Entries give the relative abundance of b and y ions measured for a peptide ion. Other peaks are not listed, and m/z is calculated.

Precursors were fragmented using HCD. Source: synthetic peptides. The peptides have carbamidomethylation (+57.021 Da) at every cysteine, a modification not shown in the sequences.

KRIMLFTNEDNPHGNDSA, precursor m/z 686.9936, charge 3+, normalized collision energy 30
productMz=177.087, rel=560, ion=y2; productMz=321.710, rel=90, ion=b5++; productMz=395.244, rel=264, ion=b6++; productMz=445.768, rel=245, ion=b7++; productMz=502.789, rel=393, ion=b8++; productMz=529.328, rel=306, ion=b4; productMz=567.310, rel=355, ion=b9++; productMz=600.237, rel=443, ion=y6
productMz=624.824, rel=376, ion=b10++; productMz=642.412, rel=771, ion=b5; productMz=681.845, rel=147, ion=b11++; productMz=697.290, rel=1000, ion=y7; productMz=789.480, rel=839, ion=b6; productMz=798.901, rel=255, ion=b13++; productMz=811.333, rel=302, ion=y8; productMz=884.433, rel=195, ion=b15++
productMz=890.528, rel=402, ion=b7; productMz=926.360, rel=666, ion=y9; productMz=941.947, rel=499, ion=b16++; productMz=1004.571, rel=288, ion=b8; productMz=1055.402, rel=328, ion=y10; productMz=1169.445, rel=269, ion=y11; productMz=1270.493, rel=156, ion=y12

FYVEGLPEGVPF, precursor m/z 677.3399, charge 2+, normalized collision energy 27
productMz=166.086, rel=46, ion=y1; productMz=263.139, rel=1000, ion=y2; productMz=311.139, rel=35, ion=b2; productMz=410.207, rel=18, ion=b3; productMz=419.229, rel=8, ion=y4; productMz=539.250, rel=8, ion=b4; productMz=596.271, rel=26, ion=b5; productMz=645.324, rel=101, ion=y6
productMz=709.356, rel=99, ion=b6; productMz=935.451, rel=8, ion=b8; productMz=944.472, rel=9, ion=y9; productMz=992.472, rel=56, ion=b9; productMz=1091.541, rel=90, ion=b10

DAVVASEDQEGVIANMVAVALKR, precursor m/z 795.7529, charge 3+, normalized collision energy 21
productMz=175.119, rel=9, ion=y1; productMz=187.071, rel=150, ion=b2; productMz=286.140, rel=625, ion=b3; productMz=385.208, rel=328, ion=b4; productMz=456.245, rel=214, ion=b5; productMz=487.335, rel=8, ion=y4; productMz=536.818, rel=13, ion=y10++; productMz=543.277, rel=52, ion=b6
productMz=593.360, rel=19, ion=y11++; productMz=642.895, rel=6, ion=y12++; productMz=657.441, rel=7, ion=y6; productMz=671.405, rel=41, ion=y13++; productMz=672.320, rel=10, ion=b7; productMz=735.927, rel=29, ion=y14++; productMz=799.956, rel=58, ion=y15++; productMz=857.469, rel=181, ion=y16++
productMz=915.405, rel=6, ion=b9; productMz=921.991, rel=192, ion=y17++; productMz=965.507, rel=754, ion=y18++; productMz=1001.025, rel=1000, ion=y19++; productMz=1044.448, rel=9, ion=b10; productMz=1050.560, rel=550, ion=y20++; productMz=1072.630, rel=9, ion=y10; productMz=1100.094, rel=23, ion=y21++
productMz=1185.714, rel=9, ion=y11

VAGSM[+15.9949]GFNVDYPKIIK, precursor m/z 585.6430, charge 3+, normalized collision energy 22
productMz=147.113, rel=18, ion=y1; productMz=171.113, rel=216, ion=b2; productMz=228.134, rel=28, ion=b3; productMz=260.197, rel=4, ion=y2; productMz=315.166, rel=16, ion=b4; productMz=381.250, rel=29, ion=y6++; productMz=438.763, rel=5, ion=y7++; productMz=462.202, rel=5, ion=b5
productMz=488.297, rel=17, ion=y8++; productMz=545.319, rel=13, ion=y9++; productMz=598.429, rel=27, ion=y5; productMz=618.853, rel=13, ion=y10++; productMz=647.364, rel=105, ion=y11++; productMz=691.824, rel=25, ion=b13++; productMz=720.881, rel=110, ion=y12++; productMz=748.366, rel=37, ion=b14++
productMz=761.492, rel=19, ion=y6; productMz=764.397, rel=75, ion=y13++; productMz=780.334, rel=23, ion=b8; productMz=792.908, rel=1000, ion=y14++; productMz=804.908, rel=6, ion=b15++; productMz=828.427, rel=328, ion=y15++; productMz=876.519, rel=46, ion=y7; productMz=994.430, rel=22, ion=b10
productMz=1089.630, rel=5, ion=y9

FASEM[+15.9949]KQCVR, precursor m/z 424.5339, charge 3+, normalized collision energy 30
productMz=175.119, rel=238, ion=y1; productMz=219.113, rel=326, ion=b2; productMz=274.187, rel=84, ion=y2; productMz=306.145, rel=14, ion=b3; productMz=345.689, rel=117, ion=y5++; productMz=419.207, rel=554, ion=y6++; productMz=434.218, rel=504, ion=y3; productMz=483.728, rel=120, ion=y7++
productMz=527.244, rel=1000, ion=y8++; productMz=562.277, rel=874, ion=y4; productMz=562.763, rel=689, ion=y9++; productMz=690.372, rel=515, ion=y5; productMz=837.407, rel=149, ion=y6; productMz=966.450, rel=19, ion=y7

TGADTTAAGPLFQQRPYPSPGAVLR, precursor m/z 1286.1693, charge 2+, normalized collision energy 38
productMz=159.076, rel=170, ion=b2; productMz=175.119, rel=935, ion=y1; productMz=230.114, rel=162, ion=b3; productMz=288.203, rel=149, ion=y2; productMz=345.140, rel=355, ion=b4; productMz=387.271, rel=37, ion=y3; productMz=446.188, rel=113, ion=b5; productMz=515.330, rel=47, ion=y5
productMz=547.236, rel=73, ion=b6; productMz=612.383, rel=401, ion=y6; productMz=618.273, rel=97, ion=b7; productMz=689.310, rel=51, ion=b8; productMz=699.415, rel=68, ion=y7; productMz=734.905, rel=47, ion=y13++; productMz=796.468, rel=465, ion=y8; productMz=808.439, rel=54, ion=y14++
productMz=913.507, rel=95, ion=y16++; productMz=942.018, rel=120, ion=y17++; productMz=956.468, rel=32, ion=b11; productMz=959.531, rel=68, ion=y9; productMz=977.536, rel=103, ion=y18++; productMz=1013.055, rel=99, ion=y19++; productMz=1056.584, rel=1000, ion=y10; productMz=1063.579, rel=97, ion=y20++
productMz=1114.103, rel=838, ion=y21++; productMz=1171.616, rel=79, ion=y22++; productMz=1515.755, rel=78, ion=b15

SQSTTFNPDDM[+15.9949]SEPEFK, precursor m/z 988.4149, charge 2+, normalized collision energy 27
productMz=147.113, rel=73, ion=y1; productMz=216.098, rel=238, ion=b2; productMz=294.181, rel=134, ion=y2; productMz=303.130, rel=95, ion=b3; productMz=505.225, rel=48, ion=b5; productMz=520.277, rel=660, ion=y4; productMz=605.750, rel=63, ion=y10++; productMz=649.319, rel=31, ion=y5
productMz=652.294, rel=28, ion=b6; productMz=736.351, rel=59, ion=y6; productMz=766.337, rel=80, ion=b7; productMz=883.387, rel=64, ion=y7; productMz=998.414, rel=93, ion=y8; productMz=1113.440, rel=51, ion=y9; productMz=1210.493, rel=1000, ion=y10; productMz=1324.536, rel=395, ion=y11
productMz=1456.553, rel=26, ion=b13; productMz=1471.605, rel=215, ion=y12; productMz=1572.652, rel=132, ion=y13; productMz=1673.700, rel=22, ion=y14; productMz=1760.732, rel=47, ion=y15

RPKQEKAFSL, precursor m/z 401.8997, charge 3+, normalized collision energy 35
productMz=132.102, rel=1000, ion=y1; productMz=219.134, rel=390, ion=y2; productMz=254.161, rel=760, ion=b2; productMz=255.661, rel=62, ion=b4++; productMz=382.256, rel=474, ion=b3; productMz=384.230, rel=233, ion=b6++; productMz=419.748, rel=353, ion=b7++; productMz=437.239, rel=16, ion=y4
productMz=493.283, rel=205, ion=b8++; productMz=510.315, rel=136, ion=b4; productMz=536.799, rel=125, ion=b9++; productMz=565.334, rel=44, ion=y5; productMz=639.357, rel=329, ion=b5; productMz=694.377, rel=25, ion=y6; productMz=767.452, rel=151, ion=b6; productMz=838.489, rel=107, ion=b7

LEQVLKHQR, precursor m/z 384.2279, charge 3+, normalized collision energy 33
productMz=175.119, rel=297, ion=y1; productMz=220.622, rel=90, ion=y3++; productMz=243.134, rel=99, ion=b2; productMz=284.669, rel=113, ion=y4++; productMz=303.178, rel=318, ion=y2; productMz=341.211, rel=151, ion=y5++; productMz=371.193, rel=46, ion=b3; productMz=390.746, rel=141, ion=y6++
productMz=440.236, rel=1000, ion=y3; productMz=454.775, rel=59, ion=y7++; productMz=470.261, rel=11, ion=b4; productMz=519.296, rel=137, ion=y8++; productMz=568.331, rel=713, ion=y4; productMz=681.415, rel=801, ion=y5; productMz=780.484, rel=324, ion=y6; productMz=908.542, rel=17, ion=y7